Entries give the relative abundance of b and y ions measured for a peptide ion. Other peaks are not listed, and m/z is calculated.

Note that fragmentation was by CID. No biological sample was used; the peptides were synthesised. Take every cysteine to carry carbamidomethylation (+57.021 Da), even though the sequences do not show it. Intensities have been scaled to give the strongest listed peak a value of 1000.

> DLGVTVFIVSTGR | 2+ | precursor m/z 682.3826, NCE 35
* 229.118   99 b2+
* 232.140   53 y2+
* 286.140   167 b3+
* 333.188   194 y3+
* 385.208   253 b4+
* 390.224   6 y7++
* 420.220   621 y4+
* 486.256   128 b5+
* 490.282   26 y9++
* 519.289   332 y5+
* 568.327   154 y11++
* 585.324   328 b6+
* 632.373   254 y6+
* 732.393   139 b7+
* 779.441   750 y7+
* 845.477   200 b8+
* 878.509   243 y8+
* 944.545   532 b9+
* 979.557   1000 y9+
* 1031.577   195 b10+
* 1078.625   37 y10+
* 1132.625   26 b11+
* 1135.647   126 y11+
* 1189.646   25 b12+

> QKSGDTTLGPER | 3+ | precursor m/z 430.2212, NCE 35
* 129.084   7 b2++
* 175.119   18 y1+
* 201.111   57 y3++
* 229.622   64 y4++
* 257.161   4 b2+
* 258.624   5 b5++
* 286.164   235 y5++
* 304.162   17 y2+
* 309.148   6 b6++
* 336.687   38 y6++
* 344.193   5 b3+
* 359.672   149 b7++
* 387.211   18 y7++
* 401.214   368 y3+
* 416.214   529 b8++
* 444.725   227 y8++
* 458.236   1000 y4+
* 473.235   11 y9++
* 493.251   3 b10++
* 516.241   21 b5+
* 516.751   21 y10++
* 557.772   16 b11++
* 571.320   273 y5+
* 617.289   21 b6+
* 672.367   15 y6+
* 718.337   102 b7+
* 773.415   6 y7+
* 831.421   20 b8+
* 888.442   10 y8+

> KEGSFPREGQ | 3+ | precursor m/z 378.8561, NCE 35
* 147.076   79 y1+
* 158.087   1 b3++
* 204.098   32 y2+
* 245.124   2 y4++
* 258.145   17 b2+
* 275.137   91 b5++
* 293.651   1000 y5++
* 315.166   44 b3+
* 323.663   46 b6++
* 333.140   72 y3+
* 401.714   177 b7++
* 402.198   370 b4+
* 439.212   9 y8++
* 466.235   183 b8++
* 489.242   81 y4+
* 494.746   491 b9++
* 549.267   512 b5+
* 586.294   532 y5+
* 646.320   1 b6+
* 733.363   1 y6+
* 802.421   1 b7+
* 877.416   1 y8+

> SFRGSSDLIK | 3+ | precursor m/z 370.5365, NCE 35
* 147.113   173 y1+
* 187.144   50 y3++
* 196.108   52 b3++
* 224.619   25 b4++
* 235.108   146 b2+
* 244.658   38 y4++
* 260.197   229 y2+
* 268.135   122 b5++
* 288.174   177 y5++
* 311.651   31 b6++
* 331.690   52 y6++
* 360.200   228 y7++
* 369.164   1 b7++
* 373.281   80 y3+
* 391.209   46 b3+
* 425.706   82 b8++
* 438.251   1000 y8++
* 448.230   53 b4+
* 482.248   74 b9++
* 488.308   333 y4+
* 511.785   611 y9++
* 535.262   119 b5+
* 575.340   245 y5+
* 622.294   47 b6+
* 662.372   18 y6+
* 719.393   48 y7+
* 737.321   63 b7+
* 850.405   80 b8+

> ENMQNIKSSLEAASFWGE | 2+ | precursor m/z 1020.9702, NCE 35
* 375.133   37 b3+
* 391.161   435 y3+
* 503.192   27 b4+
* 516.743   10 b9++
* 538.230   187 y4+
* 573.285   15 b10++
* 617.235   66 b5+
* 625.262   410 y5+
* 637.806   20 b11++
* 656.314   13 y12++
* 673.324   22 b12++
* 696.299   332 y6+
* 708.843   45 b13++
* 730.319   264 b6+
* 752.359   57 b14++
* 767.336   376 y7+
* 825.893   75 b15++
* 833.907   84 y15++
* 858.414   65 b7+
* 896.378   359 y8+
* 899.427   131 y16++
* 918.933   648 b16++
* 945.446   134 b8+
* 1009.463   89 y9+
* 1032.478   43 b9+
* 1096.495   50 y10+
* 1145.562   289 b10+
* 1183.527   140 y11+
* 1274.604   520 b11+
* 1311.622   544 y12+
* 1345.642   461 b12+
* 1416.679   1000 b13+
* 1424.706   116 y13+
* 1503.711   277 b14+
* 1538.749   131 y14+
* 1650.779   399 b15+
* 1666.807   32 y15+
* 1797.848   4 y16+
* 1836.859   5 b16+
* 1893.880   1 b17+
* 1911.891   2 y17+